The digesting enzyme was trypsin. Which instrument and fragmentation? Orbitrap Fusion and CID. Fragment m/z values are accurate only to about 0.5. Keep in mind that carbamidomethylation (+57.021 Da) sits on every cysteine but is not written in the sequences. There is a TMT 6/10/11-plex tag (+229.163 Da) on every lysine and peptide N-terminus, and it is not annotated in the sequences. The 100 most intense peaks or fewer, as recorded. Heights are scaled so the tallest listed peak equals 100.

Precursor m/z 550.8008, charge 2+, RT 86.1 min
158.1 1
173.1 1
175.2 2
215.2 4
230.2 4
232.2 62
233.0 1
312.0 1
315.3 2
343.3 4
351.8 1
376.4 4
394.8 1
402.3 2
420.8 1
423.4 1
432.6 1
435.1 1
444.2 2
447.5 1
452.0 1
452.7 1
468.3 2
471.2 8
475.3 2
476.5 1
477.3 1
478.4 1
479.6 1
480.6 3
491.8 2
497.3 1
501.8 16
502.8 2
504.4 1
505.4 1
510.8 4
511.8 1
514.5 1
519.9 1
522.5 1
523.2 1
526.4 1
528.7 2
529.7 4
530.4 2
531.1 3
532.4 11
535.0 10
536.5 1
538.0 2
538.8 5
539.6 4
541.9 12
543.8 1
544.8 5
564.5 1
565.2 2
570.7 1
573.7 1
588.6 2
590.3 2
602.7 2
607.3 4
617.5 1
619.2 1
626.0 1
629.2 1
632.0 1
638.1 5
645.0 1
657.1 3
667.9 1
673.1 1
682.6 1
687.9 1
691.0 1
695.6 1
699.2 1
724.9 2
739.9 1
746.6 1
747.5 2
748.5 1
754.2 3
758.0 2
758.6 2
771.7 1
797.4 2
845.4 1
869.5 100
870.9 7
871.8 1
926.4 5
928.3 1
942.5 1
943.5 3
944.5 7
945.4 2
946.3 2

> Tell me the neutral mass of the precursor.
Using (m/z − 1.00728) × 2, the mass is 1099.587 Da.

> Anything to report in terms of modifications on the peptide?
Negative.

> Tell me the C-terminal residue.
Arginine, written R.

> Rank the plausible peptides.
LTYFDGR [98%]

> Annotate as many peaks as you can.
175.2 (y1 +R), 232.2 (y2 +G), 657.1 (y5 +YFD), 343.3 (b1 +L), 607.3 (b3 +TY), 754.2 (b4 +F), 869.5 (b5 +D), 926.4 (b6 +G), 215.2 (y2-NH3), 541.9 (p-H2O++)